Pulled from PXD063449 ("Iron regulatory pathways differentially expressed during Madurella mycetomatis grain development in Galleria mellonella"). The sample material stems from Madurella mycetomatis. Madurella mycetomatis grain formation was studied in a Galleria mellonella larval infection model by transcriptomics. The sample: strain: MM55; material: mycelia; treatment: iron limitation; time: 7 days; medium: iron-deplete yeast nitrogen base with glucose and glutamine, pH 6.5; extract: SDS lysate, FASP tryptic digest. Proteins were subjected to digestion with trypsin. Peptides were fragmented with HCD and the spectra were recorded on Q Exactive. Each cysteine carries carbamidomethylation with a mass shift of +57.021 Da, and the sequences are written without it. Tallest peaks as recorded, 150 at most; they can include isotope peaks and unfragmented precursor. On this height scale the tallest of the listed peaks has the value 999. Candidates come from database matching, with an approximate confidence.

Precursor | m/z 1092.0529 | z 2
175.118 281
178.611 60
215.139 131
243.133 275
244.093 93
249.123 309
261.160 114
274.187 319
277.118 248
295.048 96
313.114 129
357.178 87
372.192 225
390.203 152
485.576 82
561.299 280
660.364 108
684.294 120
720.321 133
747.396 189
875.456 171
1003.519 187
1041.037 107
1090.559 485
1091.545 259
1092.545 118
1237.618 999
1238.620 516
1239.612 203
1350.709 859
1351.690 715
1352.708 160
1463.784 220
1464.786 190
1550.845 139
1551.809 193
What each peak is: 175.12 -> y1, 215.14 -> internal-LE-CO, 243.13 -> internal-LE, 244.09 -> internal-EN, 249.12 -> a2, 261.16 -> internal-FL, 274.19 -> y2, 277.12 -> b2, 357.18 -> internal-LEN, 372.19 -> b3-H2O, 390.20 -> b3, 561.30 -> y5, 660.36 -> y6, 720.32 -> b6, 747.40 -> y7, 875.46 -> y8, 1003.52 -> y9, 1237.62 -> y11, 1238.62 -> y11 13C, 1350.71 -> y12, 1463.78 -> y13, 1464.79 -> y13 13C
Ranking:
* EFLENSIIFSQQSVTGEVR (99%)
PTMs: none
Chemical formula: C96H151N25O33
Theoretical neutral mass: 2182.0906 Da
Source protein: Argininosuccinate synthase (MMYC01_202371, A0A175W9J8)
Position in protein: 346-364
Taxon: Madurella mycetomatis
Residues the ladder does not order: E1-F2, E4-S6, F9-S10, T15-E17